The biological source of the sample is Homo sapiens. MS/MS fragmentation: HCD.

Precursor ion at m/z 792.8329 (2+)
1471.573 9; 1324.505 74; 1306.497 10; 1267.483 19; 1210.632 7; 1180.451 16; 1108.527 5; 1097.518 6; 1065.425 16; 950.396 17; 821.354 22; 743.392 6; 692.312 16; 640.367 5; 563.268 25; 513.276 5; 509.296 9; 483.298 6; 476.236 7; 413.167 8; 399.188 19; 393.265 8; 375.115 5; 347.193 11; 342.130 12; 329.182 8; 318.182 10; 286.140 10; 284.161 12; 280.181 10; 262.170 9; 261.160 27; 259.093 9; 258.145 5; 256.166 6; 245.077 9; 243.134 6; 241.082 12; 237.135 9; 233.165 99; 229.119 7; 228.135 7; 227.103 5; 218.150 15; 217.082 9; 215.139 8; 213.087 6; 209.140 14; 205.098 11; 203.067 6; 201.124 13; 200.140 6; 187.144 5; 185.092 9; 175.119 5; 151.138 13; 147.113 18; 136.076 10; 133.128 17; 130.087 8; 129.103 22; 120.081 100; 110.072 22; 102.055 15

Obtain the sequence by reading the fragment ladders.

Charge 2+ and m/z 792.8329 put the neutral mass of the precursor at 1583.651 Da.

y-ion series, C-terminus onward, starting at 19.018 (water plus a proton):
y1 147.113: +128.095 = K
y2 218.150: +71.037 = A
y3 347.193: +129.043 = E
y4 476.236: +129.043 = E
y5 563.268: +87.032 = S
y6 692.312: +129.044 = E
y7 821.354: +129.042 = E
y8 950.396: +129.042 = E
y9 1065.425: +115.029 = D
y10 1180.451: +115.026 = D
y11 1267.483: +87.032 = S
y12 1324.505: +57.022 = G
y13 1471.573: +147.068 = F
What is left from the last y ion to MH+: 113.09 = L/I

Series: b; read from: N-terminus; start: a proton (1.007):
b2 261.160: +260.153 = a gap, perhaps F + L/I
b3 318.182: +57.022 = G

The matching sequence is LFGSDDEEESEEAK, which has a calculated mass of 1583.647 Da. The mass differences alone cannot distinguish L from I.

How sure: firm, 99%
Assigned peaks: 102.055 imm E, 120.081 imm F, 129.103 y1-H2O, 130.087 y1-NH3, 147.113 y1, 200.140 y2-H2O, 201.124 y2-NH3, 203.067 int SD, 205.098 int FG, 217.082 int ES, 218.150 y2, 233.165 a2, 241.082 int EE-H2O, 245.077 int DE, 259.093 int EE, 261.160 b2, 318.182 b3, 329.182 y3-H2O, 347.193 y3, 375.115 int GSDD, 476.236 y4, 563.268 y5, 692.312 y6, 821.354 y7, 950.396 y8, 1065.425 y9, 1180.451 y10, 1267.483 y11, 1306.497 y12-H2O, 1324.505 y12, 1471.573 y13